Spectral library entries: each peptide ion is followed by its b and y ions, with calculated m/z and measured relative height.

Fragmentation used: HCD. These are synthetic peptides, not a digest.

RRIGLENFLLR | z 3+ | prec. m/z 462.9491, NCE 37
1099.64,31 b9
1074.63,62 y9
986.55,41 b8
961.55,82 y8
904.53,51 y7
839.48,51 b7
791.44,216 y6
725.44,62 b6
662.40,505 y5
615.87,113 y10(2+)
606.86,103 b10(2+)
550.32,412 b9(2+)
548.36,433 y4
493.78,762 b8(2+)
420.25,844 b7(2+)
401.29,443 y3
363.22,268 b6(2+)
313.21,31 b2
298.70,62 b5(2+)
288.20,443 y2
242.16,51 b4(2+)
175.12,999 y1
157.11,144 b2(2+)

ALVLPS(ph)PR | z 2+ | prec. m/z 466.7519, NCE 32
748.38,250 y6
649.31,290 y5
536.22,509 y4
439.17,60 y3
325.16,50 y5(2+)
284.20,490 b3
272.17,599 y2
268.62,200 y4(2+)
185.13,999 b2
175.12,250 y1

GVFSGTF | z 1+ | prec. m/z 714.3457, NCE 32
558.26,217 y5
549.27,174 b6
448.22,152 b5
411.19,130 y4
391.20,282 b4
324.16,174 y3
304.17,956 b3
267.13,803 y2
166.09,999 y1
157.10,565 b2

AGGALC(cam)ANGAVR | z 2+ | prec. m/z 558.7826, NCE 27
988.50,20 y10
860.44,470 y8
747.36,999 y7
601.28,20 b7
587.33,410 y6
530.24,50 b6
523.26,30 y11(2+)
516.29,190 y5
494.75,30 y10(2+)
466.24,30 y9(2+)
430.72,140 y8(2+)
402.25,90 y4
374.18,70 y7(2+)
370.21,140 b5
345.22,20 y3
274.19,30 y2
257.12,330 b4
186.09,160 b3
175.12,60 y1
129.07,30 b2